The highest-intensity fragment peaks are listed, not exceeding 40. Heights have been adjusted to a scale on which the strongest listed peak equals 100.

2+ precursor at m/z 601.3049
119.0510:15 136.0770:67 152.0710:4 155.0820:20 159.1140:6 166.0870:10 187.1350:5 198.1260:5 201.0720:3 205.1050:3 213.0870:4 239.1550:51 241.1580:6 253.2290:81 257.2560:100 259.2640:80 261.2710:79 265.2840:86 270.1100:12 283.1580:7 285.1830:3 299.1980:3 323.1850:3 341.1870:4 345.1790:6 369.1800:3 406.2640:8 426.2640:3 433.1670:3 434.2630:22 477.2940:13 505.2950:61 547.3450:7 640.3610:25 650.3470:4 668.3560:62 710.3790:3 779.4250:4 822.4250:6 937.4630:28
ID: (tmtpro)-EAYPGDVF (firm, 99%)
Modified residues: a TMTpro tag on the N-terminus
Elemental formula: C50[13C]7H81N9[15N]2O17
Share of listed intensity explained: 35%
Bond coverage: 6 of 7
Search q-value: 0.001
Neutral mass: 1200.595 Da
Specificity: one end was not made by the enzyme
Order taken from the database: P4-G5
Peak labels:
- 136.0770: Imm-Y
- 166.0870: y1
- 270.1100: int(PGD)
- 369.1800: int(PGDV)
- 406.2640: a1
- 434.2630: b1
- 477.2940: a2
- 505.2950: b2
- 640.3610: a3
- 650.3470: b3-H2O
- 668.3560: b3
- 822.4250: b5
- 937.4630: b6

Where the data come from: The origin of the sample is Cricetulus griseus. Recorded for this sample: run type: fraction series; strain: CHO-K1 GS; material: cells; extract: tryptic peptides, high pH reversed-phase fraction; fraction: fraction 1. For digestion, trypsin was used. Mass spectrometer used: timsTOF Pro.